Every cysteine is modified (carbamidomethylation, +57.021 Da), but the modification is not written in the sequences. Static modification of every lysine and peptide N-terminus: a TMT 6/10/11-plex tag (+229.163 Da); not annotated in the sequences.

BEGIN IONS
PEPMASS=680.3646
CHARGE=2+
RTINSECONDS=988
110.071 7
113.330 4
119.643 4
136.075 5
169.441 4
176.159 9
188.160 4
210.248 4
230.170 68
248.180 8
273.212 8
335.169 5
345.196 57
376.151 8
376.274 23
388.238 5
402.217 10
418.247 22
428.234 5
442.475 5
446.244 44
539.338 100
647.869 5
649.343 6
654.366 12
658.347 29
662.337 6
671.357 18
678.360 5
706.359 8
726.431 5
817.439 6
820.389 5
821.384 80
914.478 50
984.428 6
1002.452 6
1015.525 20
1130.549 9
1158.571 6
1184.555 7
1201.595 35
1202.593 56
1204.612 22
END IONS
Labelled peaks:
376.274 y1
539.338 y2
654.366 y3
914.478 y5
1015.525 y6
345.196 b1
446.244 b2
706.359 b4
821.384 b5
428.234 b2-H2O
418.247 a2
678.360 a4
671.357 precursor-H2O²⁺
376.151 internal PYD
136.075 Y immonium
230.170 whole tag
Proposed peptide: DTPYDYK
How sure: 0.99
Alternative assignments: none close
Modified residues: only the fixed ones
Theoretical neutral mass: 1358.7124 Da
Mass error: +1.7 ppm
Backbone bonds with an ion: 5 of 6
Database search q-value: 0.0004
Taxon: Gallus gallus
Observed mass: 1358.715 Da
Residues whose order the peaks leave open: P3-Y4

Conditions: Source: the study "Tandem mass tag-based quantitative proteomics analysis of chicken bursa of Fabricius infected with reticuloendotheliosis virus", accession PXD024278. This sample is of Gallus gallus origin. Experimental condition: strain: specific-pathogen-free chicken; material: bursa of Fabricius; fraction: 5. The protease here was trypsin. Fragmentation was carried out by HCD, with Q Exactive Plus as the instrument.